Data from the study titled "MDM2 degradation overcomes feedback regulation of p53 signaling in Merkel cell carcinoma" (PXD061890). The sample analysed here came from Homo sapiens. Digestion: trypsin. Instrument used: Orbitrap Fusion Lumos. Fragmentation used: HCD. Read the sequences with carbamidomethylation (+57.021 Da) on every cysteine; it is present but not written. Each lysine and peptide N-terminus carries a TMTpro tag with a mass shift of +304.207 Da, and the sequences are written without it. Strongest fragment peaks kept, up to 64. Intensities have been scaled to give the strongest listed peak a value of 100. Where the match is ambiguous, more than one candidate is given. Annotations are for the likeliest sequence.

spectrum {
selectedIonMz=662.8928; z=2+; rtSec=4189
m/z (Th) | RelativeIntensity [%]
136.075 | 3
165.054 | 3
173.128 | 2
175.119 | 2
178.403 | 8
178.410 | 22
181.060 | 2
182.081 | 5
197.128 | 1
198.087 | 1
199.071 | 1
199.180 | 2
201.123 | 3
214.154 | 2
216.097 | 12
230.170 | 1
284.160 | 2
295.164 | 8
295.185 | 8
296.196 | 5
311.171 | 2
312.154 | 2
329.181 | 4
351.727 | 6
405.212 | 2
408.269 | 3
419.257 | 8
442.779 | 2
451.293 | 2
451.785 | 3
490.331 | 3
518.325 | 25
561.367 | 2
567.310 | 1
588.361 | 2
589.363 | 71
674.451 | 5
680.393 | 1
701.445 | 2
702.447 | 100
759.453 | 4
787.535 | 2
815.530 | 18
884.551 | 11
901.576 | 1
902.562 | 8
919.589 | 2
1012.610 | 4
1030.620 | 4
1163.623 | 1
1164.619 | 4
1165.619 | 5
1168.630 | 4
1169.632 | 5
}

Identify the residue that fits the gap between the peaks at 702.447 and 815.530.
Gap 113.083: leucine or isoleucine (L/I), residue mass 113.084.

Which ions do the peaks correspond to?
mz,ion
136.08,immonium Y
173.13,int LS-CO
182.08,y1
198.09,int SQ-H2O
201.12,int LS
216.10,int SQ
295.16,y2
311.17,int LSQ-H2O
329.18,int LSQ
405.21,y3-H2O
419.26,b1
490.33,a2
518.33,b2
561.37,a3
589.36,b3
674.45,a4
702.45,b4
787.54,a5
815.53,b5
884.55,b6-H2O
902.56,b6
1012.61,b7-H2O
1030.62,b7

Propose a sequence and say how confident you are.
NVALLSQLY (99%)